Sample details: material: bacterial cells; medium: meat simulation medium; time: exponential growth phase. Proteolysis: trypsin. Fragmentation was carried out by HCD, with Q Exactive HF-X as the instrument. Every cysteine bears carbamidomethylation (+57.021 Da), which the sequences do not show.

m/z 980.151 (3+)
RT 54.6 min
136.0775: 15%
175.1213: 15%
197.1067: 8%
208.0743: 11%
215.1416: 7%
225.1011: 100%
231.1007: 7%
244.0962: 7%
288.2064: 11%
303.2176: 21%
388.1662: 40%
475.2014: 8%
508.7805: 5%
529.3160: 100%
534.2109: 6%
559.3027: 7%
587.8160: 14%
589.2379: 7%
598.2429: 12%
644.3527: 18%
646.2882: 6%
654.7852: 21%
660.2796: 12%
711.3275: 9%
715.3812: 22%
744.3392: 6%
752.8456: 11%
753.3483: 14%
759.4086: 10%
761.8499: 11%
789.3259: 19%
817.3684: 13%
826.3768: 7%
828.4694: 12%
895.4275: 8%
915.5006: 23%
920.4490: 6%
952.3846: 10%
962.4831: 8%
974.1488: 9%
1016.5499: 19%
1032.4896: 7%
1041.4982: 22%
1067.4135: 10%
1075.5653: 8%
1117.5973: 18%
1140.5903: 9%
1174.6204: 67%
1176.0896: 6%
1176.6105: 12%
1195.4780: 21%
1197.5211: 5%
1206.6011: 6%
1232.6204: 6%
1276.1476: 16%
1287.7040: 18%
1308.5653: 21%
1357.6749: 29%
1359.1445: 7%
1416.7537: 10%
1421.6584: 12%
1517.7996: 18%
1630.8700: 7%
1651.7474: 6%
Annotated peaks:
b2	225.10
y4	529.32
y11	1174.62
b3	388.17
y24^2	1357.67
y8	915.50
y6	715.38
y2	303.22
b11^2	654.79
b11	1308.57
b10	1195.48
y9	1016.55
b7	789.33
y14	1517.80
y12^2	644.35
y12	1287.70
y10	1117.60
y23^2	1276.15
y1	175.12
imm Y	136.08
b13-NH3^2	753.35
y11^2	587.82
b14-H2O^2	817.37
b10^2	598.24
b6	660.28
y7	828.47
b12	1421.66
b13-H2O^2	752.85
b13^2	761.85
b8	952.38
y14^2	759.41
b9	1067.41
y13	1416.75
b12^2	711.33
p-H2O^3	974.15
b4	475.20
a2	197.11
y19^2	1075.57
internal TE	231.10
internal LT	215.14
b14^2	826.38
b5	589.24
y10^2	559.30
internal DQ	244.10
y15	1630.87
b9^2	534.21
b14	1651.75
y22^2	1232.62
y9^2	508.78
Putative peptide: SHYSNAEYDQLLTEIGTTSLADPEKR (secure, 99%)
Mods: none; Calculated mass: 2937.3992 Da; Share of listed intensity explained: 87%; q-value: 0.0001; Protein: Peptide ABC transporter substrate-binding protein (RAK27_15790, A0AAW9JWV7); Residues: 482-507; Measured neutral mass: 2937.431 Da